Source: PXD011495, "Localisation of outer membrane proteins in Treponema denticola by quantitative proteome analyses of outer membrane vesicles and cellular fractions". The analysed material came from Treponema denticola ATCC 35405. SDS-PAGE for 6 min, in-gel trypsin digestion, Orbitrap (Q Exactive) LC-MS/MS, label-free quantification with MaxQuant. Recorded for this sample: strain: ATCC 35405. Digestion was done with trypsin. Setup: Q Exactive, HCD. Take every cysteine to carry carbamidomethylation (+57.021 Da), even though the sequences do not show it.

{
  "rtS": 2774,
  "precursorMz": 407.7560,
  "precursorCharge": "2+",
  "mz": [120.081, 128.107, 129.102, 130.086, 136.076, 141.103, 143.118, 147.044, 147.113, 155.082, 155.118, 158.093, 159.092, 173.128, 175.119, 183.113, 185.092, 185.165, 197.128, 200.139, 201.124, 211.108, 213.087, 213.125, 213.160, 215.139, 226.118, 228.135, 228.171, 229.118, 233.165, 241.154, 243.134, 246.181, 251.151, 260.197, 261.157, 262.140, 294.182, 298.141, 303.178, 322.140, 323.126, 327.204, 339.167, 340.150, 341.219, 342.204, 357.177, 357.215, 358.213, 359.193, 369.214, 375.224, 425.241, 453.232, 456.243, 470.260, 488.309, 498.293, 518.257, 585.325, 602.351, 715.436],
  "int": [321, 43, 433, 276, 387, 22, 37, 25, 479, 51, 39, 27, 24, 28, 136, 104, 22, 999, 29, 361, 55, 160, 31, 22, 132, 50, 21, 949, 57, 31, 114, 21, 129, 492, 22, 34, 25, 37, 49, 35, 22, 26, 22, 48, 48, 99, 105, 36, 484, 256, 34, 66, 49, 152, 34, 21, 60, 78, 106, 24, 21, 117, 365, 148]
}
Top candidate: VINLEVK (99%)
Elemental formula: C37H67N9O11 | Mass error: +1.8 ppm | Share of listed intensity explained: 76% | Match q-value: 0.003 | Precursor neutral mass: 813.497 Da | Residues whose order the peaks leave open: none
Peak assignments:
185.165 → a2
228.135 → internal-IN
246.181 → y2
357.177 → internal-NLE
147.113 → y1
129.102 → y1-H2O
602.351 → y5
200.139 → internal-IN-CO
130.086 → y1-NH3
357.215 → y3-H2O
211.108 → internal-EV-H2O
375.224 → y3
715.436 → y6
213.160 → b2
243.134 → internal-LE
585.325 → y5-NH3
488.309 → y4
341.219 → internal-INL
470.260 → internal-INLE
456.243 → internal-NLEV
228.171 → y2-H2O
201.124 → internal-EV-CO
215.139 → internal-LE-CO
339.167 → internal-NLE-H2O
327.204 → b3
342.204 → internal-LEV
229.118 → internal-EV